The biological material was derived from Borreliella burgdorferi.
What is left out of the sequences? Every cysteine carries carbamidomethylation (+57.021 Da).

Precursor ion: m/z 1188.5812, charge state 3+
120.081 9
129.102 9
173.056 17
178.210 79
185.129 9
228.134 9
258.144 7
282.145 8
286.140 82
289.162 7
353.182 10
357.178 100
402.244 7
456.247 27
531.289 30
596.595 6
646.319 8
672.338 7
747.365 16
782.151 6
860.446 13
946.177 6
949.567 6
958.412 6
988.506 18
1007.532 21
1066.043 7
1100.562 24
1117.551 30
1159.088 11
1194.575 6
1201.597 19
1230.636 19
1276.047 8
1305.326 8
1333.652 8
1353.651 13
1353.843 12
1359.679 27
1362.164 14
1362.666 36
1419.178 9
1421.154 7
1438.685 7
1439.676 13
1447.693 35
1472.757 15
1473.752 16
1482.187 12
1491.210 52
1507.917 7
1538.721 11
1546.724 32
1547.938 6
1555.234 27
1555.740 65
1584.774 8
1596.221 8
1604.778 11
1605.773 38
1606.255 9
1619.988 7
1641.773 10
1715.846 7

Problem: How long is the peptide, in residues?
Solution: Length: 32 residues.

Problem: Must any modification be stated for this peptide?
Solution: Yes, it bears acetylation on the N-terminus.

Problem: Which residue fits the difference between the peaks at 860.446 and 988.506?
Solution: Difference 128.060, in line with glutamine (Q) (residue mass 128.059).

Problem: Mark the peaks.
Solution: 289.16 y2; 402.24 y3; 531.29 y4; 646.32 y5; 747.37 y6; 860.45 y7; 988.51 y8; 1117.55 y9; 1230.64 y10; 1359.68 y11; 1472.76 y12; 1007.53 y17²⁺; 1100.56 y19²⁺; 1201.60 y21²⁺; 1333.65 y23²⁺; 1362.16 y24²⁺; 1419.18 y25²⁺; 1447.69 y26²⁺; 1491.21 y27²⁺; 1555.23 y28²⁺; 1604.78 y29²⁺; 1353.65 y24-NH3²⁺; 1438.69 y26-H2O²⁺; 1546.72 y28-NH3²⁺; 185.13 internal LA; 228.13 internal VQ; 258.14 internal GSI; 357.18 internal EIN; 1362.67 y24²⁺ 13C; 1473.75 y12 13C; 1555.74 y28²⁺ 13C

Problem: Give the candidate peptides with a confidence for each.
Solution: [Acetyl]-ELAVQSGNGTYSDADRGSIQIEIEQLTDEINR
How sure: 0.99